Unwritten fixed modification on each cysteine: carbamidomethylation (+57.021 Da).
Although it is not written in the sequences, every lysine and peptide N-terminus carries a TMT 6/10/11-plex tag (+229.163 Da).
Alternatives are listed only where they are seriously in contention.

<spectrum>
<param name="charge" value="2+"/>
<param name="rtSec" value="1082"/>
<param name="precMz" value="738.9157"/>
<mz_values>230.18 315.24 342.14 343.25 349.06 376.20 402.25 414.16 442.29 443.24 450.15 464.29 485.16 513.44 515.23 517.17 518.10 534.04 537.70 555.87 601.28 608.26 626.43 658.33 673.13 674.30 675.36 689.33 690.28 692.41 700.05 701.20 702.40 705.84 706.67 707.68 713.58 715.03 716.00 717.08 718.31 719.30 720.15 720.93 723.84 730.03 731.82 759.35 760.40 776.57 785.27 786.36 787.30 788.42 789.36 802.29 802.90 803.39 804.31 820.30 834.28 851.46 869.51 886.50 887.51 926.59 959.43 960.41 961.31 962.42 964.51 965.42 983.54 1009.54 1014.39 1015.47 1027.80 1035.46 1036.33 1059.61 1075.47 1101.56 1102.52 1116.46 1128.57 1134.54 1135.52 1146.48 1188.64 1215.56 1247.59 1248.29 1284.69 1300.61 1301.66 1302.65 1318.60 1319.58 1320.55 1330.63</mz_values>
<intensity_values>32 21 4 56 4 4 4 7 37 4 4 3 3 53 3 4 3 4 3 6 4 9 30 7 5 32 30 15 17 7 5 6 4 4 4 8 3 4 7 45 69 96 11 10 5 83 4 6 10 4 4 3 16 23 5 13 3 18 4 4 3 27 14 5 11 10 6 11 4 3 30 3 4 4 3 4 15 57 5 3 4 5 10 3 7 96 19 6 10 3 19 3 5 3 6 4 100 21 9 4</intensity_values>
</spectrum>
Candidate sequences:
1) IVALDQGTTSSR (99%)
Modifications: only the fixed ones | Calculated mass: 1475.8147 Da | Precursor error: +1.5 ppm | Share of listed intensity explained: 47% | Bond coverage: 8 of 11 | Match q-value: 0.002 | From protein: Glycerol kinase (glpK, P0A6F4) | Position in protein: 7-18 | Termini: one end was not made by the enzyme | Residues the ladder does not order: D5-Q6, S10-R12
Explained peaks:
y(4) 450.15
y(6) 608.26
y(8) 851.46
y(9) 964.51
y(10) 1035.46
y(11) 1134.54
b(1) 343.25
b(2) 442.29
b(3) 513.44
b(4) 626.43
b(6) 869.51
b(7) 926.59
b(9) 1128.57
y(7)-NH3 719.30
y(11)-H2O 1116.46
b(8)-H2O 1009.54
b(11)-H2O 1284.69
a(1) 315.24
precursor-H2O^2+ 730.03
b(2) 13C 443.24
y(7)-NH3 13C 720.15
y(9) 13C 965.42
y(10) 13C 1036.33
y(11) 13C 1135.52

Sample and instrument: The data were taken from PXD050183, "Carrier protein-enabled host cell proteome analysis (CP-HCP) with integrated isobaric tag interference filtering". Biological source: Escherichia coli. Sample details: strain: DH5-alpha; material: cell lysate digest; medium: LB broth. The protease used was trypsin. Recorded with CID fragmentation (instrument: Orbitrap Fusion). Fragment masses are of low resolution, good to about 0.5 m/z.